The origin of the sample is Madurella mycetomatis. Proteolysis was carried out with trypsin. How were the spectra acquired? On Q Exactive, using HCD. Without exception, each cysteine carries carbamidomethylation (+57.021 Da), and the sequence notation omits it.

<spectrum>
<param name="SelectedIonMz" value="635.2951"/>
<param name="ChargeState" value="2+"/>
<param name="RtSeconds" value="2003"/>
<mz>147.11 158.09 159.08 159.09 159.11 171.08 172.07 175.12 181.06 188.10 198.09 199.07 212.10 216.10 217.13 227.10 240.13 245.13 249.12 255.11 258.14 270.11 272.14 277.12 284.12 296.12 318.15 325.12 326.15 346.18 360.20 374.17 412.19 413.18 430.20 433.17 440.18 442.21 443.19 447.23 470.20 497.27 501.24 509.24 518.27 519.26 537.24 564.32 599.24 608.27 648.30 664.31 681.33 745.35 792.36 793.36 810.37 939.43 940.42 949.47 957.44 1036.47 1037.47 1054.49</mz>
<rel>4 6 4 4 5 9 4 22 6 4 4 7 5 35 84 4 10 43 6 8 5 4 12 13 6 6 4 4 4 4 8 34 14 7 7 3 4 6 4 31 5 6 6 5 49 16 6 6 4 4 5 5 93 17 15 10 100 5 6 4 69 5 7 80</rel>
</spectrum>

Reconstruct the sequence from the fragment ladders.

Charge 2+ and m/z 635.2951 put the neutral mass of the precursor at 1268.576 Da.

y ladder, starting at 19.018 for water plus a proton, read from the C-terminus:
y1 175.12: +156.10 = R
y3 360.20: +185.08 = maybe A + N, or G + Q; order not shown
y4 447.23: +87.03 = S
y5 518.27: +71.04 = A
y6 681.33: +163.06 = Y
y7 810.37: +129.04 = E
y8 957.44: +147.07 = F
y9 1054.49: +97.05 = P
End of the y ladder to MH+: 215.09 = maybe N + T, or Q + S; order not shown

From these steps alone: [gap 215.09]PFEYAS[gap 185.08]R.

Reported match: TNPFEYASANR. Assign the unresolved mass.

Gap 215.09 -> TN (215.091)
Gap 185.08 -> AN (185.080)
The whole peptide comes to 1268.579 Da, against 1268.576 measured.

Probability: 99%
Peak assignments:
m/z 158.09: y1-NH3
m/z 159.08: int(AS)
m/z 175.12: y1
m/z 188.10: a2
m/z 198.09: b2-H2O
m/z 199.07: b2-NH3
m/z 212.10: int(NP)
m/z 216.10: b2
m/z 217.13: int(PF-CO)
m/z 245.13: int(PF)
m/z 249.12: int(FE-CO)
m/z 272.14: y2-NH3
m/z 277.12: int(FE)
m/z 296.12: b3-NH3
m/z 360.20: y3
m/z 374.17: int(PFE)
m/z 430.20: y4-NH3
m/z 440.18: int(FEY)
m/z 442.21: b4-H2O
m/z 443.19: b4-NH3
m/z 447.23: y4
m/z 501.24: y5-NH3
m/z 518.27: y5
m/z 537.24: int(PFEY)
m/z 608.27: int(PFEYA)
m/z 664.31: y6-NH3
m/z 681.33: y6
m/z 792.36: y7-H2O
m/z 810.37: y7
m/z 939.43: y8-H2O
m/z 940.42: y8-NH3
m/z 957.44: y8
m/z 1037.47: y9-NH3
m/z 1054.49: y9